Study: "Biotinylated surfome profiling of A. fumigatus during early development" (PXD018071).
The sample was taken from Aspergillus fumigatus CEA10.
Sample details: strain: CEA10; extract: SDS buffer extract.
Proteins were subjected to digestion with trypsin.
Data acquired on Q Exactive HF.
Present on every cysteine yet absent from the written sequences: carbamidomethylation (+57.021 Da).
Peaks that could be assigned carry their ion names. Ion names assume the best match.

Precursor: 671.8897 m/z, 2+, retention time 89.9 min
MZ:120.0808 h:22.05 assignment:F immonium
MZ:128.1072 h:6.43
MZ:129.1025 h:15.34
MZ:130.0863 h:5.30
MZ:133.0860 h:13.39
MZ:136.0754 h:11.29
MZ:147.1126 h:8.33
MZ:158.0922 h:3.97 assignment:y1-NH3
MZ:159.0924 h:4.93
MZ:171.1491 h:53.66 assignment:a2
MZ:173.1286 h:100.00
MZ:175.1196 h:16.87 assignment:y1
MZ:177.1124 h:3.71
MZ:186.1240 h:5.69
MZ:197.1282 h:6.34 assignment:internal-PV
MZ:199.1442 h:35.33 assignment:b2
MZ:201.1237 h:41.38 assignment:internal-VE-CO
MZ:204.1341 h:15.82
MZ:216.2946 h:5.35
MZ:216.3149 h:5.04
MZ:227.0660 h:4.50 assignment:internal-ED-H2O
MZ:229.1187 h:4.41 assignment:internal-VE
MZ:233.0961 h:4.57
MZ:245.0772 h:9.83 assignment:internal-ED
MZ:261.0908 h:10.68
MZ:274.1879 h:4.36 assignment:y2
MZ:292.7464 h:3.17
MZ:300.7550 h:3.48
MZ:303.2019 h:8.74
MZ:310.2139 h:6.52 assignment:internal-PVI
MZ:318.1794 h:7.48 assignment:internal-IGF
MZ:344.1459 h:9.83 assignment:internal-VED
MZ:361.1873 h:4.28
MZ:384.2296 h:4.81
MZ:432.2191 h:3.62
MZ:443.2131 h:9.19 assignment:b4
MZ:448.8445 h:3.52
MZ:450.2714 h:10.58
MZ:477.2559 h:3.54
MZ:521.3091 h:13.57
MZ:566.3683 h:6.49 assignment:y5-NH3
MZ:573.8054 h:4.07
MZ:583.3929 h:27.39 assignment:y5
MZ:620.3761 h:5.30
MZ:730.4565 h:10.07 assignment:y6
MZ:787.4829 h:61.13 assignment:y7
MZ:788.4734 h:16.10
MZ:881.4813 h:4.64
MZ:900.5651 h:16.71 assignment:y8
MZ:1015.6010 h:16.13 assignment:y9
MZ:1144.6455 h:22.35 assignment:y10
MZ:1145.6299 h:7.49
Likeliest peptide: VVEDIGFPVIVR
Assignment confidence: 99%
Modified residues: none
Molecular formula: C63H103N15O17
Precursor mass error: -0.6 ppm
Intensity explained: 56%
Bonds covered: 8 of 11
Protein's organism: Aspergillus fumigatus
Neutral mass: 1341.765 Da
Residues the ladder does not order: P8-I10